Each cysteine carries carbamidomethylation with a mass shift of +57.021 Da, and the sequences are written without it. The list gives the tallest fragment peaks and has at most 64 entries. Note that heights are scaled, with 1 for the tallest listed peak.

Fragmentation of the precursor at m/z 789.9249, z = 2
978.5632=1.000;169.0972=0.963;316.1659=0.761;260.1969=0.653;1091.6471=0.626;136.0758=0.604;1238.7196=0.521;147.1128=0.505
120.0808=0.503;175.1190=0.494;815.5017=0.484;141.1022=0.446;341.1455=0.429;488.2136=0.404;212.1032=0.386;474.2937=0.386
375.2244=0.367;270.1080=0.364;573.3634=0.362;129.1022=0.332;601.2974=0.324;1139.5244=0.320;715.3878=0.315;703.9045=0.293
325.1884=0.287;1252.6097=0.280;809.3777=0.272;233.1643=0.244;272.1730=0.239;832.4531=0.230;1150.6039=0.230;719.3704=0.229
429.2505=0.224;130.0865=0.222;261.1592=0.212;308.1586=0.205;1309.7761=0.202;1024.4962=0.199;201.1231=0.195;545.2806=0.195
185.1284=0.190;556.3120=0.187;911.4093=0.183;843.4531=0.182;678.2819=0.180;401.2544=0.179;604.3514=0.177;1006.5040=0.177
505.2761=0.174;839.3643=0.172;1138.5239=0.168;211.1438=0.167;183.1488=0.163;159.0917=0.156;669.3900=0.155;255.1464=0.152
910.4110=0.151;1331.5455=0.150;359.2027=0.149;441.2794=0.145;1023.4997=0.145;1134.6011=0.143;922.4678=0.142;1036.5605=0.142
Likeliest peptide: RGWVTFDRSVN[Deamidated]IK
Probability correct: 35%
Precursor neutral mass: 1577.835 Da
Fragment ions: immonium F 120.08 | y1-H2O 129.10 | y1-NH3 130.09 | y1 147.11 | immonium W 159.09 | y2 260.20 | y3 375.22 | y4 474.29 | y7 832.45

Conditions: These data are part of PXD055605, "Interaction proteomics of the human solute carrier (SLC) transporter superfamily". Sample source (organism): Homo sapiens. Experimental condition: strain: HEK 293 Jump In T-REx; material: cells; genotype: overexpression of strep-HA-tagged SLC15A3; treatment: doxycycline induction; dose: 1 µg/mL doxycycline; time: 24 h induction; medium: high-glucose DMEM with 10% FBS; extract: StrepTactin affinity purification. Proteins were proteolysed with trypsin. Precursors were fragmented using HCD; instrument: Q Exactive.